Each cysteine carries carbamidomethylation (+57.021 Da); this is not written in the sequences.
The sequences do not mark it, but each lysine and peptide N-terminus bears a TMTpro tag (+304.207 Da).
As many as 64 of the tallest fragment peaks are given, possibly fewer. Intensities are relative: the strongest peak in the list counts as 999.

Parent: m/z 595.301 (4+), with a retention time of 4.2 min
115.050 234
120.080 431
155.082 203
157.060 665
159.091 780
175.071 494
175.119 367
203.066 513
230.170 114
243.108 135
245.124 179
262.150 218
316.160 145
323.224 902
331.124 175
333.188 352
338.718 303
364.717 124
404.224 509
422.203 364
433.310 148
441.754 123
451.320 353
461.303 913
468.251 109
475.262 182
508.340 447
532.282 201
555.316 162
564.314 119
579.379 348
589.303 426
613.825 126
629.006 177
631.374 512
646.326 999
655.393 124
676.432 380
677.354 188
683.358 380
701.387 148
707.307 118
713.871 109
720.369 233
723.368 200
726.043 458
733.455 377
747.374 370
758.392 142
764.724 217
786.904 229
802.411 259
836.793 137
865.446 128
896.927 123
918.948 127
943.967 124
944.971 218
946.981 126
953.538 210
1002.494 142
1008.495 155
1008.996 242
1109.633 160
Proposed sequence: SDQYGRVFTSWTGGGAAASR, 99%
Elemental formula: C97[13C]7H157N29[15N]2O33; Matched intensity: 30%; Source protein: Protease 1 (P15636); Location: 429-448; Neutral mass: 2377.175 Da
Annotation:
120.080 → immonium F
159.091 → immonium W
175.119 → y1
243.108 → int(GGGA)
245.124 → y2-NH3
262.150 → y2
316.160 → y3-NH3
333.188 → y3
404.224 → y4
475.262 → y5
532.282 → y6
589.303 → y7
646.326 → y8
723.368 → b10(2+)
747.374 → y9

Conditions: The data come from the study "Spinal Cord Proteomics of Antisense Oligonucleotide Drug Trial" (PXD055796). The sample was prepared from Homo sapiens. Experimental condition: run type: fraction series; material: spinal cord tissue; extract: high-pH reversed-phase peptide fraction; fraction: 05. Cleavage enzyme: trypsin. Acquisition details: instrument Orbitrap Astral, fragmentation HCD.